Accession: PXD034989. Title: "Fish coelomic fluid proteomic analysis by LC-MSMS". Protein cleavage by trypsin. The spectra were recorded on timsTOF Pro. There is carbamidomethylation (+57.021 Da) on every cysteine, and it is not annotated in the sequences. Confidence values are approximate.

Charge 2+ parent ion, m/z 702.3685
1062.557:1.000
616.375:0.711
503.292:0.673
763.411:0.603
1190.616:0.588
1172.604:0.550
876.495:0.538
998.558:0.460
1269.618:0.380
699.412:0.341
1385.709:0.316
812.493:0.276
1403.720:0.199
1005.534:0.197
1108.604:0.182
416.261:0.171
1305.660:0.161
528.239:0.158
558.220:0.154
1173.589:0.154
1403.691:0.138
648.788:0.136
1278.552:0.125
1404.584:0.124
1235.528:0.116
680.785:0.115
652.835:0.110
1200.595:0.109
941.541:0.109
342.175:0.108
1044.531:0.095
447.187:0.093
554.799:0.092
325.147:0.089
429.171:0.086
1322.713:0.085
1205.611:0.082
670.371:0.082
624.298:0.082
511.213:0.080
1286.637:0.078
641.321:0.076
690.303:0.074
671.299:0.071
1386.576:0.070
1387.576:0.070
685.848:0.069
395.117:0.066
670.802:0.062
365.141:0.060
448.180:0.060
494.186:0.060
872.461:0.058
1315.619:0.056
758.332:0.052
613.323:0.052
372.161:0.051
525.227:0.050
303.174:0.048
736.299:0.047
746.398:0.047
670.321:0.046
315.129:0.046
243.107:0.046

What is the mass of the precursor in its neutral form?
That works out to 1402.722 Da: (m/z − 1.00728) × 2.

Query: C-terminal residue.
Arginine, written R.

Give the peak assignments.
| m/z | ion |
|---|---|
| 303.174 | y2 |
| 416.261 | y3 |
| 503.292 | y4 |
| 616.375 | y5 |
| 763.411 | y6 |
| 876.495 | y7 |
| 1005.534 | y8 |
| 1062.557 | y9 |
| 1190.616 | y10 |
| 652.835 | y11++ |
| 342.175 | b3 |
| 528.239 | b5 |
| 641.321 | b6 |
| 699.412 | y6-CH4SO |
| 812.493 | y7-CH4SO |
| 941.541 | y8-CH4SO |
| 998.558 | y9-CH4SO |
| 1172.604 | y10-H2O |
| 1173.589 | y10-NH3 |
| 1286.637 | y11-H2O |
| 325.147 | b3-NH3 |
| 511.213 | b5-NH3 |
| 624.298 | b6-NH3 |
| 670.371 | prec-CH4SO++ |
| 1403.720 | prec |
| 243.107 | internal NQ |
| 315.129 | internal QGE |
| 429.171 | internal NQGE |
| 447.187 | internal GELM[+15.9949] |

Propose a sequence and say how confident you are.
1. VNQGELM[+15.9949]LSLQR 99%

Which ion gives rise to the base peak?
Assignment for m/z 1062.557: y9, i.e. the last 9 residues (GELMLSLQR), charge 1+.

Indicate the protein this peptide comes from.
Alpha-2-macroglobulin isoform X1 (LOC106612540, A0ABM3FAX4, Salmo salar), residues 526 to 537 (not unique: other genes encoding it, 3).

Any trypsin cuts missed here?
No site was missed.

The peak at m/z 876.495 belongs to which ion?
The peak at m/z 876.495 is assigned to y7, which represents the last 7 residues (LMLSLQR), charge 1+.